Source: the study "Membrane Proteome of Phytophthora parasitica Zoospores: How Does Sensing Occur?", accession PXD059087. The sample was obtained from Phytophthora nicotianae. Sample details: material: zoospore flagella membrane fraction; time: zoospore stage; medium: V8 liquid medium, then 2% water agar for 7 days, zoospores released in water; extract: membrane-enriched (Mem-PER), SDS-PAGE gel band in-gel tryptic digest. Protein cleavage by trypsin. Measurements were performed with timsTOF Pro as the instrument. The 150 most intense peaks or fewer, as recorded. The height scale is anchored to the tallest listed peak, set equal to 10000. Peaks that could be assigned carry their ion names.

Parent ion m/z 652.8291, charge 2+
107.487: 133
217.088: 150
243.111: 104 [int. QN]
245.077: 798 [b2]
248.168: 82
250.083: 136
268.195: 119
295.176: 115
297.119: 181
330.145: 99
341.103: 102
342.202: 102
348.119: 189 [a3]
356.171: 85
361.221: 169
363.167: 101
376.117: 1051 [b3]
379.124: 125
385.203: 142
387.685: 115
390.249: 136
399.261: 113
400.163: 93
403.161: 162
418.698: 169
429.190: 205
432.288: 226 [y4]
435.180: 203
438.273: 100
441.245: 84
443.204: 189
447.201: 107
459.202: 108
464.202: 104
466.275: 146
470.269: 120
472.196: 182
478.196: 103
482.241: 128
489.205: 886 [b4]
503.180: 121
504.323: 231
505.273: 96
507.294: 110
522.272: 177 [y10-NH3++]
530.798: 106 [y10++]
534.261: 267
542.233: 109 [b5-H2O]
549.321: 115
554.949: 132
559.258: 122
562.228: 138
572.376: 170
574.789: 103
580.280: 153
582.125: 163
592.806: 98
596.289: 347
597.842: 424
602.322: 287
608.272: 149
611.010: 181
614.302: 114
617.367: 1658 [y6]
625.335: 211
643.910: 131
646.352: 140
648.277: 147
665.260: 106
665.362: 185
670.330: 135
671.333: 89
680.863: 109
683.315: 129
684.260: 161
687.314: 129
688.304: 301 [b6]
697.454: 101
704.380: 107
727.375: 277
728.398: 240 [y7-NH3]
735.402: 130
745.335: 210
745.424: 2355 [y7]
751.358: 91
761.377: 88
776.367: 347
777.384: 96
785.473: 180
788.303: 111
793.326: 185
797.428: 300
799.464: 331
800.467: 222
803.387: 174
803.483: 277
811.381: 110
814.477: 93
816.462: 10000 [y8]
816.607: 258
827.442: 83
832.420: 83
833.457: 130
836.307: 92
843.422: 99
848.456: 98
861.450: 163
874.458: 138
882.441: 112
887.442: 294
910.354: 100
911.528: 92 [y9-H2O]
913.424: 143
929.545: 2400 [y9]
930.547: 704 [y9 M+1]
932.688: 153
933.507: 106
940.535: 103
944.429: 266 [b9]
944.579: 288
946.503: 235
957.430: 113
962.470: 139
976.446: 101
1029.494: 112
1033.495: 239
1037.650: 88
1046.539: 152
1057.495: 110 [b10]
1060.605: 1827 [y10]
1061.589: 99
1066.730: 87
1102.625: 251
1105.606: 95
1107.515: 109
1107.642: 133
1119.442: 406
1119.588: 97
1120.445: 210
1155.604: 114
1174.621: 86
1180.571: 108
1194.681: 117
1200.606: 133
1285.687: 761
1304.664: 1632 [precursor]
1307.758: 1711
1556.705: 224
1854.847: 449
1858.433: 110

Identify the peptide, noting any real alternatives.
DEMIAQNAALTK
ID confidence: confident